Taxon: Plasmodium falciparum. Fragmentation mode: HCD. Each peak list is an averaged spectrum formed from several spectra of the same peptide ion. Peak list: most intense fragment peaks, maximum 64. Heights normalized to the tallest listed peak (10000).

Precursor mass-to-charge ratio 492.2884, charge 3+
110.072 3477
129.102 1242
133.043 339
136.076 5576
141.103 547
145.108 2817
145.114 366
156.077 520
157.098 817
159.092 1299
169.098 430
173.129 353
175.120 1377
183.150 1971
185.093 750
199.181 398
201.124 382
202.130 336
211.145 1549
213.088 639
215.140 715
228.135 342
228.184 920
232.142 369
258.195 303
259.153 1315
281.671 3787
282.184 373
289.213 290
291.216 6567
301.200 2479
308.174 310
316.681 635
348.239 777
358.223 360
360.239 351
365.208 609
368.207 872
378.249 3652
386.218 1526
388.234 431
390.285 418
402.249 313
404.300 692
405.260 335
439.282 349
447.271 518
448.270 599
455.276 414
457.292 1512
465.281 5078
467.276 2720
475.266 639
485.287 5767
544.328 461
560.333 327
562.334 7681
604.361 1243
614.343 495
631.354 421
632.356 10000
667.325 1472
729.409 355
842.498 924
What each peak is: 632.356 is b5, 562.334 is y4, 291.216 is y1, 485.287 is b4, 465.281 is y3, 281.671 is y4++, 378.249 is y2, 145.108 is cleaved tag, 467.276 is b4-H2O, 183.150 is internal-PL-CO, 211.145 is internal-PL, 386.218 is b3, 457.292 is a4, 604.361 is a5, 842.498 is b7, 368.207 is b3-H2O, 157.098 is internal-PS-CO, 185.093 is internal-PS, 141.103 is internal-AP-CO, 447.271 is y3-H2O, 614.343 is b5-H2O, 544.328 is y4-H2O, 169.098 is internal-AP, 282.184 is internal-PLA, 358.223 is a3, 729.409 is b6, 360.239 is y2-H2O, 202.130 is b1
Possible identities:
#1 [+144.1021]-GPSVFPLAPSSK[+144.1021] [confident, 99%]
Modified residues: an iTRAQ 4-plex tag on the N-terminus and an iTRAQ 4-plex tag on K12; Elemental formula: C63[13C]6H111N15[15N]2O18; Backbone bonds with an ion: 10 of 11; Order not shown by the fragments: P2-S3